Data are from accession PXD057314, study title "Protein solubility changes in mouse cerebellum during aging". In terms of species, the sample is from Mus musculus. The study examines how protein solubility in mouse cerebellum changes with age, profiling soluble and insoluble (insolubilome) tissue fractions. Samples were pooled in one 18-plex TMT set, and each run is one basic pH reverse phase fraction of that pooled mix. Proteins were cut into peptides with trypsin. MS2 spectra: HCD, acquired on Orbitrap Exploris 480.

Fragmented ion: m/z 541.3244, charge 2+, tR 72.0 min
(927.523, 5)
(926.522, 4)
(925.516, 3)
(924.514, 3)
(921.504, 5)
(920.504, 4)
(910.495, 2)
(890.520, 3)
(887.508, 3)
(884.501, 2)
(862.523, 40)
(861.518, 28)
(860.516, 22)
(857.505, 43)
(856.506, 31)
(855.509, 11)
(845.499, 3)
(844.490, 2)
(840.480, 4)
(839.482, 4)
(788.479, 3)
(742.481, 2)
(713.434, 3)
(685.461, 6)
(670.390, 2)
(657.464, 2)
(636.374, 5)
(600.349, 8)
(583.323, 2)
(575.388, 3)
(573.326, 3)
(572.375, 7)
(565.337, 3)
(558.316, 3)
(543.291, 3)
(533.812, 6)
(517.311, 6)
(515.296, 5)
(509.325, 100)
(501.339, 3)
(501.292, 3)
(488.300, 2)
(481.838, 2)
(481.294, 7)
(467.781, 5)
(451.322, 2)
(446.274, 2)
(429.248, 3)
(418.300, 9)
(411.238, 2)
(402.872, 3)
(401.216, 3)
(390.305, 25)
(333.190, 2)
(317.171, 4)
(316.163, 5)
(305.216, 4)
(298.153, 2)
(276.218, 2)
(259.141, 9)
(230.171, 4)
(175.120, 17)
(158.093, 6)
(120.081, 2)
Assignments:
y1-NH3: 158.093
y1: 175.120
y2-NH3: 259.141
tag ion: 305.216
y3-NH3: 316.163
y3: 333.190
a1: 390.305
b1: 418.300
y4-NH3: 429.248
y4: 446.274
b2-CH4SO: 501.339
parent-CH4SO 2+: 509.325
y5: 517.311
b2: 565.337
b3-CH4SO: 572.375
y6-CH4SO: 600.349
b3: 636.374
b4-CH4SO: 685.461
b5-CH4SO: 742.481
Peptide: [TMTpro]-IM[Oxidation]AIGTR, 98%
Modifications: a TMTpro tag on the N-terminus and oxidation on M2
Calculated mass: 1080.6286 Da
Error: +5.2 ppm
Bonds covered: 5 of 6
Order not shown by the fragments: G5-T6